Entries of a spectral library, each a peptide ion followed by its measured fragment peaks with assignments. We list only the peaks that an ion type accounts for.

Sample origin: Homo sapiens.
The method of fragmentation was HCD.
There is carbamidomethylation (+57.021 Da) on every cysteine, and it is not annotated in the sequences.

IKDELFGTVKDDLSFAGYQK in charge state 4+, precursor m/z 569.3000
mz[120.0818] = 100 immonium F,
mz[129.1031] = 42 y1-H2O,
mz[130.0870] = 5 y1-NH3,
mz[136.0766] = 61 immonium Y,
mz[147.1139] = 13 y1,
mz[191.1194] = 5 int. FA-CO,
mz[193.0982] = 14 int. GY-CO,
mz[201.1251] = 12 int. TV,
mz[207.1134] = 13 int. SF-CO,
mz[219.1143] = 3 int. FA,
mz[221.0928] = 3 int. GY,
mz[235.1094] = 4 int. SF,
mz[244.1303] = 4 int. KD,
mz[245.0784] = 9 int. DE,
mz[257.1627] = 5 y2-H2O,
mz[258.1453] = 19 y2-NH3,
mz[275.1735] = 5 y2,
mz[292.1316] = 9 int. YQ,
mz[358.1644] = 3 int. DEL,
mz[438.2416] = 4 y3,
mz[486.2628] = 4 b4,
mz[495.2592] = 47 y4,
mz[566.2960] = 43 y5,
mz[681.3563] = 5 b12++,
mz[713.3671] = 17 y6,
mz[781.4011] = 5 b14++,
mz[800.4044] = 4 y7,
mz[1003.5487] = 5 b9
Confidence in the match: very strong, 99%

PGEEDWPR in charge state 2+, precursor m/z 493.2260
mz[127.0875] = 9 a2,
mz[155.0823] = 24 b2,
mz[158.0928] = 1 y1-NH3,
mz[159.0922] = 3 immonium W,
mz[175.1200] = 15 y1,
mz[187.0717] = 3 int. GE,
mz[255.1467] = 10 y2-NH3,
mz[256.1287] = 3 a3,
mz[272.1730] = 19 y2,
mz[284.1257] = 12 b3,
mz[316.1150] = 2 int. GEE,
mz[413.1712] = 6 b4,
mz[431.1420] = 2 int. GEED,
mz[440.2440] = 1 y3-H2O,
mz[441.2278] = 2 y3-NH3,
mz[458.2538] = 53 y3,
mz[484.2191] = 3 p-H2O++,
mz[510.1863] = 1 b5-H2O,
mz[528.1960] = 15 b5,
mz[573.2813] = 15 y4,
mz[684.3097] = 1 y5-H2O,
mz[702.3258] = 20 y5,
mz[813.3502] = 3 y6-H2O,
mz[831.3671] = 25 y6,
mz[870.3770] = 8 y7-H2O,
mz[871.3640] = 4 y7-NH3,
mz[888.3895] = 100 y7
Confidence in the match: very strong, 99%